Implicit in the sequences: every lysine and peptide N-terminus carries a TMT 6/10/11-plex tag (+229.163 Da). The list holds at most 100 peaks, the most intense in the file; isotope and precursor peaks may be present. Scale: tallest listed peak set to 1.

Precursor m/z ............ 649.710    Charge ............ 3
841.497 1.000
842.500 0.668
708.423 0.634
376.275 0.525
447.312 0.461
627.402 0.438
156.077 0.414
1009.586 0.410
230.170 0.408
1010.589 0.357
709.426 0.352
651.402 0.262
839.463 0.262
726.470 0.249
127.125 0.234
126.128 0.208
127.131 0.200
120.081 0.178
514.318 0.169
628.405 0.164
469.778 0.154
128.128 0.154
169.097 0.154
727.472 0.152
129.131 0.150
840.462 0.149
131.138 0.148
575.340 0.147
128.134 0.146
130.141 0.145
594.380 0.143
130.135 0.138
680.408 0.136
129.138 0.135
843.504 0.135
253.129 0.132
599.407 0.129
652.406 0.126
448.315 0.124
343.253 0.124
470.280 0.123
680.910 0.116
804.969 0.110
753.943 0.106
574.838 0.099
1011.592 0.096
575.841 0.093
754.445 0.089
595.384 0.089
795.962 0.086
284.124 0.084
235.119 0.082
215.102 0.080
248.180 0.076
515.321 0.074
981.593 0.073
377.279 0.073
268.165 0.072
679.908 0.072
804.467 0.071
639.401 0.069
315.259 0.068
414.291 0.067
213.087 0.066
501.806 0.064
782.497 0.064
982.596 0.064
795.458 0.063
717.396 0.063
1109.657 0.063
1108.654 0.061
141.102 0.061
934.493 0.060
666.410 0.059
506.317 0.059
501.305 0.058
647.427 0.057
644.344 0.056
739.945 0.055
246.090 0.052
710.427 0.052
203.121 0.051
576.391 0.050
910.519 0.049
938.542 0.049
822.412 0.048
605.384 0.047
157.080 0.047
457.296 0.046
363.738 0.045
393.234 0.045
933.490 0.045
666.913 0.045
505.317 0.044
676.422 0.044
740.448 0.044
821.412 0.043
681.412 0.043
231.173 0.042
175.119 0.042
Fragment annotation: 376.28 (y1 +K), 447.31 (y2 +A), 594.38 (y3 +F), 651.40 (y4 +G), 708.42 (y5 +G), 839.46 (y6 +M), 343.25 (b1 +L), 457.30 (b2 +N), 514.32 (b3 +G), 627.40 (b4 +I), 726.47 (b5 +V), 841.50 (b6 +D), 938.54 (b7 +P), 1009.59 (b8 +A), 1108.65 (b9 +V), 315.26 (a1), 599.41 (a4), 981.59 (a8), 141.10 (internal-PA-CO), 169.10 (internal-PA), 213.09 (internal-DP), 215.10 (internal-VD), 246.09 (internal-MGG), 268.17 (internal-PAV), 284.12 (internal-DPA), 120.08 (F immonium), 230.17 (whole tag), 126.13 (reporter), 127.13 (reporter), 127.13 (reporter), 128.13 (reporter), 128.13 (reporter), 129.13 (reporter), 129.14 (reporter), 130.14 (reporter), 130.14 (reporter), 131.14 (reporter), 231.17 (whole tag isotope), 377.28 (y1 isotope), 448.32 (y2 isotope), 515.32 (b3 isotope), 595.38 (y3 isotope), 628.41 (b4 isotope), 652.41 (y4 isotope), 709.43 (y5 isotope), 710.43 (y5 2nd isotope), 727.47 (b5 isotope), 840.46 (y6 isotope), 842.50 (b6 isotope), 843.50 (b6 2nd isotope), 982.60 (a8 isotope), 1010.59 (b8 isotope), 1011.59 (b8 2nd isotope), 1109.66 (b9 isotope)
ID: LNGIVDPAVMGGFAK 0.99
Mods: only the fixed ones | Molecular formula: C83[13C]8H149N19[15N]2O23S | Matched intensity: 75% | Cleavages seen: 14 of 14 | Neutral mass: 1946.108 Da | Residues whose order the peaks leave open: none

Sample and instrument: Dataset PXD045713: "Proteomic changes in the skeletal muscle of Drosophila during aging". Species: Drosophila melanogaster. Sample conditions: run type: fraction series; strain: w1118; material: thorax (skeletal muscle), male; mixed conditions: age 1 week and 8 weeks; fraction: 9. Digest: trypsin. The mass spectrometer used was Orbitrap Fusion, with HCD as the fragmentation method.